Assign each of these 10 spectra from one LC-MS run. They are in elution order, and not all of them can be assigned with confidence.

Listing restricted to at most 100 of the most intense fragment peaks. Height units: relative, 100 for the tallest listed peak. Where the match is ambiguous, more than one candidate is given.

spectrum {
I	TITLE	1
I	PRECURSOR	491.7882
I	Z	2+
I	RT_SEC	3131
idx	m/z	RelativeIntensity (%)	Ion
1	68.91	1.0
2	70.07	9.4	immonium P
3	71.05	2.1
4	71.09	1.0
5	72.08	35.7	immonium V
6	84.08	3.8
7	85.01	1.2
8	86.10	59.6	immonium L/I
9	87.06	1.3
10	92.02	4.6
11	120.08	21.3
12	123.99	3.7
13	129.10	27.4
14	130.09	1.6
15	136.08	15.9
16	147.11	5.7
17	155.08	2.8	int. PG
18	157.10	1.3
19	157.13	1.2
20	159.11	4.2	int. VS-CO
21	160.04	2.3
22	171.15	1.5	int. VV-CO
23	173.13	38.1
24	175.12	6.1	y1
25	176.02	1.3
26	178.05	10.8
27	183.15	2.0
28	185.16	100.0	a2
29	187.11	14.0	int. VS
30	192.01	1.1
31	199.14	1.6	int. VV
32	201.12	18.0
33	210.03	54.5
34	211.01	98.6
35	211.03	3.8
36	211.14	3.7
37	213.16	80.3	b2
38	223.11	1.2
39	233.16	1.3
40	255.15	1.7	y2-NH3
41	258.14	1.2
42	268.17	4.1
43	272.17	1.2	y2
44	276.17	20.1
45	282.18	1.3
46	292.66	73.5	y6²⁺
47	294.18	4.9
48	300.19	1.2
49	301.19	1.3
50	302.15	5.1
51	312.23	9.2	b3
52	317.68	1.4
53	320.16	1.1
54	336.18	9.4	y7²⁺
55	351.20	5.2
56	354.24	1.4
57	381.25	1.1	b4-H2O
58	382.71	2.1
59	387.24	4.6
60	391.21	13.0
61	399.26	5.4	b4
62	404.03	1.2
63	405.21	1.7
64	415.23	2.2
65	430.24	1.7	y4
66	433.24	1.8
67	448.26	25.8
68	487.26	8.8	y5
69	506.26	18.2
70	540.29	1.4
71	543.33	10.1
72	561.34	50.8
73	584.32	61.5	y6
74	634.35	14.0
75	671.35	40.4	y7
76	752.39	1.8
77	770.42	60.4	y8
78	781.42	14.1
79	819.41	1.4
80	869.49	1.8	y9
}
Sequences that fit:
* LVVSPGGTPR (0.99)

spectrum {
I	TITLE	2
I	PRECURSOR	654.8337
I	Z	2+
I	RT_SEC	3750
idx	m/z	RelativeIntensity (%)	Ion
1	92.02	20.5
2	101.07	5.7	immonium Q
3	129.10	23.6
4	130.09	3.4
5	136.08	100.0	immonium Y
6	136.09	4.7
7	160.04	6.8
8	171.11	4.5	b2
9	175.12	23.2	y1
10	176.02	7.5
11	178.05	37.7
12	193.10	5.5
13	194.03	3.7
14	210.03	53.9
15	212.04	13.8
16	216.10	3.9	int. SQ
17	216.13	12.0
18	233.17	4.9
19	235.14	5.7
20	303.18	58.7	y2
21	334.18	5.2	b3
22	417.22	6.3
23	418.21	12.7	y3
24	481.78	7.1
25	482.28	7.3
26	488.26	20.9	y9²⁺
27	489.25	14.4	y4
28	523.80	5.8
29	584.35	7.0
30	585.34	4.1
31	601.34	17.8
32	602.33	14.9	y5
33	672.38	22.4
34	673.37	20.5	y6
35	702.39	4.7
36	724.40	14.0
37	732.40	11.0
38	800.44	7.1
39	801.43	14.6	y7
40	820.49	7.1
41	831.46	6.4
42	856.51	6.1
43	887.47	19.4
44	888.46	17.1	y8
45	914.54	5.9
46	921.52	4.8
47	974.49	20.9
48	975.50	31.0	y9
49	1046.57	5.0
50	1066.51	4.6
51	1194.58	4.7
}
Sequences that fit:
* LGYSSQALAN(deam)QR (0.70)
* LGYSSQALANQR via the M+1 peak (0.15)
* LGYSSQ(deam)ALANQR (0.10)

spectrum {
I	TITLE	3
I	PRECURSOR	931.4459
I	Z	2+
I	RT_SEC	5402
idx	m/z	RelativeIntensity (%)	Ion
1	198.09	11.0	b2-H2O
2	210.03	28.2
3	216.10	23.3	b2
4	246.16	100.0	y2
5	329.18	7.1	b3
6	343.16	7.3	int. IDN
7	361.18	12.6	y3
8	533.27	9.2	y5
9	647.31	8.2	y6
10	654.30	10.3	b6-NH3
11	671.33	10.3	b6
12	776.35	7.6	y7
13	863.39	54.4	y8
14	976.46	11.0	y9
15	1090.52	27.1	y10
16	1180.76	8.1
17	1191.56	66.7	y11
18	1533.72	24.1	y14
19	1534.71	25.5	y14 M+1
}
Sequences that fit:
* NTIDNLTNISENATN(deam)AR (0.99)

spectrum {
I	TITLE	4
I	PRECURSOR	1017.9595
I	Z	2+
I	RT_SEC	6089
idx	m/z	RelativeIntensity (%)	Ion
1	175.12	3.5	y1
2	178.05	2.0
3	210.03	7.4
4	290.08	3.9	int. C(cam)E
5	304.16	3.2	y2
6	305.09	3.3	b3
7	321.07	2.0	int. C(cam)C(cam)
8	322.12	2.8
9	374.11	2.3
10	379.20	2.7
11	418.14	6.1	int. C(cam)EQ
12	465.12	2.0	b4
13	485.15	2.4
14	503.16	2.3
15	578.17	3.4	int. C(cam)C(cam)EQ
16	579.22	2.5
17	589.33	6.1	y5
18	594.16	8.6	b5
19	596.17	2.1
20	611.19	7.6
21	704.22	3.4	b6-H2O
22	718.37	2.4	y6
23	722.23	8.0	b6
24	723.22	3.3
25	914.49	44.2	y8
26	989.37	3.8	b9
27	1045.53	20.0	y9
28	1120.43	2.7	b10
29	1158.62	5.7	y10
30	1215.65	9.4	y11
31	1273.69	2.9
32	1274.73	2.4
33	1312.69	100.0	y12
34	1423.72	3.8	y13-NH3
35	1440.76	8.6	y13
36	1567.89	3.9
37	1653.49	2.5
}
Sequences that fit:
* SGC(cam)C(cam)EQPGLMPVETALER via the M+1 peak (0.99)

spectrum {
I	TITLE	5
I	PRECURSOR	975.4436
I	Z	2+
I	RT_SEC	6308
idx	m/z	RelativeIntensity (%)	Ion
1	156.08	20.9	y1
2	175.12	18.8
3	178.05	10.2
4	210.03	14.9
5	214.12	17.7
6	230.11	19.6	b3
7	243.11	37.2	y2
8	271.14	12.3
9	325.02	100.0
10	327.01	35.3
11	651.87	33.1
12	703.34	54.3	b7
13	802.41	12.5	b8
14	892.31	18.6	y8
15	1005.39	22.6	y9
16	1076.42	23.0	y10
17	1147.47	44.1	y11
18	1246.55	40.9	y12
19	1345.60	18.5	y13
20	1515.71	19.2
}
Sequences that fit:
* SAAMDKVVAALC(cam)GSSEESH via the M+1 peak (0.99)

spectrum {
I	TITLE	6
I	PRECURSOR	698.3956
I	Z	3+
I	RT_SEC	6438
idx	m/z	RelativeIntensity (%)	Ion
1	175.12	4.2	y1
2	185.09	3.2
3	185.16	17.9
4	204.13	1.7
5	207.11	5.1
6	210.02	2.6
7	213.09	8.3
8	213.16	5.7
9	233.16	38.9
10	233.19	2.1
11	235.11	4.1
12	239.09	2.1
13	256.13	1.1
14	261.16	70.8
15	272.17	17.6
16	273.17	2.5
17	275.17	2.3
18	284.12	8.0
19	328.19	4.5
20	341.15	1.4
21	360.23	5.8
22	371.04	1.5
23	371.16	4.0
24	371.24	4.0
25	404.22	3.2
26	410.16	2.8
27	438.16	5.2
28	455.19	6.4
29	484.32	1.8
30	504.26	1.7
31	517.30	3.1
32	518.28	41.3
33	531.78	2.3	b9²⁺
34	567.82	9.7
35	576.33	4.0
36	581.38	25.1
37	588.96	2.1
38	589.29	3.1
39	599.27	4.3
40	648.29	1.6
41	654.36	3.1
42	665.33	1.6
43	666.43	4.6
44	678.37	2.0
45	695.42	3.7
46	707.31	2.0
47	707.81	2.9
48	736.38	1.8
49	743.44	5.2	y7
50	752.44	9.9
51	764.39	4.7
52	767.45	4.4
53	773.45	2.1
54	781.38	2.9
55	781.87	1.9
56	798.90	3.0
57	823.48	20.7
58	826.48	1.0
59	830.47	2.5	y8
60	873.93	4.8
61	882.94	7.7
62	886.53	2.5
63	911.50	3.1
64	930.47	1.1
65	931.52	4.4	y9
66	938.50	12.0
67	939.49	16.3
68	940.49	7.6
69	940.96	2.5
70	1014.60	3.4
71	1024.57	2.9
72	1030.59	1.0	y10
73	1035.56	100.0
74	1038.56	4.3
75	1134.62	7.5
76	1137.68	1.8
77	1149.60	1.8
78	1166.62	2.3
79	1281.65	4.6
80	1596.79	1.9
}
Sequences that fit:
* VKNVHNELQVTSPSSLLAR via the M+1 peak (0.50)
* anything else (0.50)

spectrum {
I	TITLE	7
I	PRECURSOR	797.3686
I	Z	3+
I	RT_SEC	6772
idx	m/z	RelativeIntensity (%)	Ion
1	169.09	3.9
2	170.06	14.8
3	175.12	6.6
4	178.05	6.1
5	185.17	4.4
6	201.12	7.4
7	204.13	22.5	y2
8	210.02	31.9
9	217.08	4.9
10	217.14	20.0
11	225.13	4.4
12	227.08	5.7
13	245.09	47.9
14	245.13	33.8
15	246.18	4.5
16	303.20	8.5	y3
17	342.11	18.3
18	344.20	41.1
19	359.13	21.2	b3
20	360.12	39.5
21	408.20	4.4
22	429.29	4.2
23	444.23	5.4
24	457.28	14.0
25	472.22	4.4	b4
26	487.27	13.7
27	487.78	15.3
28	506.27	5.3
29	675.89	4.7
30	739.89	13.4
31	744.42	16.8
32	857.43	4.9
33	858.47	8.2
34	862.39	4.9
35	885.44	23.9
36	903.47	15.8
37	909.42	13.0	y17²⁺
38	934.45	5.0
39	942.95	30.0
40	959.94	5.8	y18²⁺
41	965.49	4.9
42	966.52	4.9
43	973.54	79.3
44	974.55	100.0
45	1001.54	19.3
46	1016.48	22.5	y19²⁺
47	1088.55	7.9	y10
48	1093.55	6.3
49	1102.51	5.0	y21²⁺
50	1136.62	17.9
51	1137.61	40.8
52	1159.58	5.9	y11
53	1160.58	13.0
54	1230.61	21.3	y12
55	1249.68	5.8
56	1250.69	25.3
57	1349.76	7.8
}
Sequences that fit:
* WGDLTDDDLQ(deam)AADGHAEYLVGK (0.80)
* anything else (0.20)

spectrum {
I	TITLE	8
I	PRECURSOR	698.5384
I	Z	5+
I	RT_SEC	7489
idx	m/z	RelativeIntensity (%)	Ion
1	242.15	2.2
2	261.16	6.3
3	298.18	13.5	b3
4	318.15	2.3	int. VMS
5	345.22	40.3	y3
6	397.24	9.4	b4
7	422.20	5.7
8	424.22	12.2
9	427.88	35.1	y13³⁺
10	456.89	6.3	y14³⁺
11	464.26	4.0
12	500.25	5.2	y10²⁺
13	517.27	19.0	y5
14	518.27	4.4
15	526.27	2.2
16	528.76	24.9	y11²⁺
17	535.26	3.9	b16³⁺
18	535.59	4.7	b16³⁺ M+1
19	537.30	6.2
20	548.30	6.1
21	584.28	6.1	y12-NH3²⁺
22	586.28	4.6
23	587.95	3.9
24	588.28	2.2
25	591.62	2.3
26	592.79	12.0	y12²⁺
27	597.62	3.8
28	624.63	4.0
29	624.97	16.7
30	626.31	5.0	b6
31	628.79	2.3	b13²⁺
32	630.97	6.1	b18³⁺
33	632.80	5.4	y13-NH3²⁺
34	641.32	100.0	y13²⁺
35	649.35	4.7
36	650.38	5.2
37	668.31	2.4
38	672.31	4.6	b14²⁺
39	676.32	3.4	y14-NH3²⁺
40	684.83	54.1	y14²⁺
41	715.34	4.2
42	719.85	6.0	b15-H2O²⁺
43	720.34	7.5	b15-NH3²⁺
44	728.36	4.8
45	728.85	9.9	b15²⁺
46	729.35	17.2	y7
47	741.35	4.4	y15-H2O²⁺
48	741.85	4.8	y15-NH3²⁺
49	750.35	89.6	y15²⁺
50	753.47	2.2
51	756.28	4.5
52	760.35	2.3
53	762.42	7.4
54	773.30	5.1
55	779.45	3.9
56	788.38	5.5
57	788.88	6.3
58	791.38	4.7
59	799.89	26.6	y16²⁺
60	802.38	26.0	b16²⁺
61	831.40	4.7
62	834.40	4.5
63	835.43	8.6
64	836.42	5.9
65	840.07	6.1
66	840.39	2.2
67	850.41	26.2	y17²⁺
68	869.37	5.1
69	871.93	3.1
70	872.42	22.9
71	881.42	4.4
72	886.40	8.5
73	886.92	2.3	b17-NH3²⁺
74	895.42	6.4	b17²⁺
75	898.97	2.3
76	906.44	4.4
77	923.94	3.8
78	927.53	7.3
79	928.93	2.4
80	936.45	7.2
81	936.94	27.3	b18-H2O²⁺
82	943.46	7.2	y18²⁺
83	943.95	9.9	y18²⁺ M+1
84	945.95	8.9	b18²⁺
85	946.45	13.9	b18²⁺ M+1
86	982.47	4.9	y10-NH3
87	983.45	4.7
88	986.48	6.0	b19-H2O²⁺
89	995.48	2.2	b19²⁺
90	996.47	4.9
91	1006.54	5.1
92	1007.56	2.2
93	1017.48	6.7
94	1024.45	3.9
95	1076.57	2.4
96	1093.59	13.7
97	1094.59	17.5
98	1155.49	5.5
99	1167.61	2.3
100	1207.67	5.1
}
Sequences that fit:
* TPVVNN(deam)GGGHANHSLFWTVMSPQGGGRPDGDLGR (0.85)
* TPVVN(deam)NGGGHANHSLFWTVMSPQGGGRPDGDLGR (0.10)

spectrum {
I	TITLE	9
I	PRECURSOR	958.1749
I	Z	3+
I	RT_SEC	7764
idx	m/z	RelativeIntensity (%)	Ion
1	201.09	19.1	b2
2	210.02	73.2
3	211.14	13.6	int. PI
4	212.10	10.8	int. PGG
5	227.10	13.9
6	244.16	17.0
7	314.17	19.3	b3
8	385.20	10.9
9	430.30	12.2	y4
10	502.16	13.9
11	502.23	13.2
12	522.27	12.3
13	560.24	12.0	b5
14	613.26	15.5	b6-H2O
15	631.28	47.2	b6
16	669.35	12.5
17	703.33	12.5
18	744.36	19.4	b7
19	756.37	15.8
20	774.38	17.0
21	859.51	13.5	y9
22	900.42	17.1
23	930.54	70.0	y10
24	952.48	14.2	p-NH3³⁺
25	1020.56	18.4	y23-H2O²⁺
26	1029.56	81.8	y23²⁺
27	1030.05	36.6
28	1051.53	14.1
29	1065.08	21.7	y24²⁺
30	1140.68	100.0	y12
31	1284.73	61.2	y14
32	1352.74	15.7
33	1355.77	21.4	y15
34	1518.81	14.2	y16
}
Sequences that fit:
* AEIMDAIAPGGLGGTYAGSPIACAAALAVLK (0.90)

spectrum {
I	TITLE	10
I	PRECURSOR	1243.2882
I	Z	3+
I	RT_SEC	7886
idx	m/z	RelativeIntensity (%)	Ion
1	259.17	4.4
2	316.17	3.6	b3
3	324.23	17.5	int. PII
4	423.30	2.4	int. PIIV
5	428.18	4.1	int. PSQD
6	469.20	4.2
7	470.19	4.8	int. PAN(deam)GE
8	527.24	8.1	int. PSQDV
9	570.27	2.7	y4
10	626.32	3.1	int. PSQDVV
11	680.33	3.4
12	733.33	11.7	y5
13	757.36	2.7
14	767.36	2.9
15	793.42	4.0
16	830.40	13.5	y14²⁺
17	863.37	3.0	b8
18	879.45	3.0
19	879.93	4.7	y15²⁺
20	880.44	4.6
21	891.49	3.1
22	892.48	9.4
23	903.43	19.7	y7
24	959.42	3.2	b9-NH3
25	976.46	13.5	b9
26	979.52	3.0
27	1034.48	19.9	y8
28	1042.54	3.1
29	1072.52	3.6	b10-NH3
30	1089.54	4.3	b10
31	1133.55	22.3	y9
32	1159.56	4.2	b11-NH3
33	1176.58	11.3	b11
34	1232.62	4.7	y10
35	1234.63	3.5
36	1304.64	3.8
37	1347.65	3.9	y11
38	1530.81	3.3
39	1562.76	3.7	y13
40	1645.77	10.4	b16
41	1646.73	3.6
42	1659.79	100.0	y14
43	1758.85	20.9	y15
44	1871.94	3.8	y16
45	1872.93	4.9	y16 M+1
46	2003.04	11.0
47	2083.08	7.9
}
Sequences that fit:
* ALMMSTNNILSPAN(deam)GEPIIVPSQDVVMGLYYMTR via the M+1 peak (0.45)
* ALMMSTNNILSPANGEPIIVPSQDVVMGLYYMTR via the M+2 peak (0.45)

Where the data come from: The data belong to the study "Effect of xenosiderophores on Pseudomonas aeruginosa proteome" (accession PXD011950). The sample was sourced from Pseudomonas aeruginosa PAO1. The study asks how Pseudomonas aeruginosa changes its proteome when it senses siderophores made by other microbes (xenosiderophores). PAO1 was grown under iron starvation with or without different xenosiderophores, and cell lysates were analysed by shotgun proteomics in biological triplicates. The sample: strain: PAO1; material: cell lysate; medium: iron-starvation medium. Protein cleavage by trypsin. The experiment used Q Exactive as its mass spectrometer.